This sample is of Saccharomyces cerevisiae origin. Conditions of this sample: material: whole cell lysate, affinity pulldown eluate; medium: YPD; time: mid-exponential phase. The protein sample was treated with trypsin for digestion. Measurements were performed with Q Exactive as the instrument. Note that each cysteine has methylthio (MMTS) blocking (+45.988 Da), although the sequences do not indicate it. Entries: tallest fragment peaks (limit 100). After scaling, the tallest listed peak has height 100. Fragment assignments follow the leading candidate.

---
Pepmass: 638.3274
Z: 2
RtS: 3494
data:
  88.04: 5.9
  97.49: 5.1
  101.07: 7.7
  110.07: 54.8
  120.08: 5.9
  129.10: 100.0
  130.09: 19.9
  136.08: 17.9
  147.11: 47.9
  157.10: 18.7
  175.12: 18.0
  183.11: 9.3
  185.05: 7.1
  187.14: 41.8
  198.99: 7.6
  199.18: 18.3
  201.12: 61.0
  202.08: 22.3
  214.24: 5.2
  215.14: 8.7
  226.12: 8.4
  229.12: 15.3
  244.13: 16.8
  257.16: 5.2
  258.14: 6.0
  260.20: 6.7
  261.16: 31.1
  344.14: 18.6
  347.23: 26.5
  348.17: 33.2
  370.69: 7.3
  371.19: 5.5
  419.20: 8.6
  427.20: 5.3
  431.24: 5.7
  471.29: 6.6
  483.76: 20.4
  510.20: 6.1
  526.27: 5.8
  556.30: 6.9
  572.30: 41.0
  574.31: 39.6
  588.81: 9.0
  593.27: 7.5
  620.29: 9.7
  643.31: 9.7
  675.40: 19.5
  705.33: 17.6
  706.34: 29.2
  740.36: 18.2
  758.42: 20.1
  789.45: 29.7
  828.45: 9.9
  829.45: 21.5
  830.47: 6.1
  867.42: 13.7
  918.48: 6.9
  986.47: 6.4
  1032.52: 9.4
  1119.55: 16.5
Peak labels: 147.11: y1 +K | 260.20: y2 +L | 347.23: y3 +S | 675.40: y6 +TNI | 789.45: y7 +N | 918.48: y8 +E | 1032.52: y9 +N | 1119.55: y10 +S | 157.10: b2 +GV | 244.13: b3 +S | 130.09: y1-NH3 | 226.12: b3-H2O | 129.10: a2
Call: GVSNENTNISLK (99%)
PTMs: none | Precursor mass error: -5.0 ppm | Intensity explained: 31% | Protein match: Bud site selection protein 3 (BUD3, P25558) | Residues: 1125-1136 | Species: Saccharomyces cerevisiae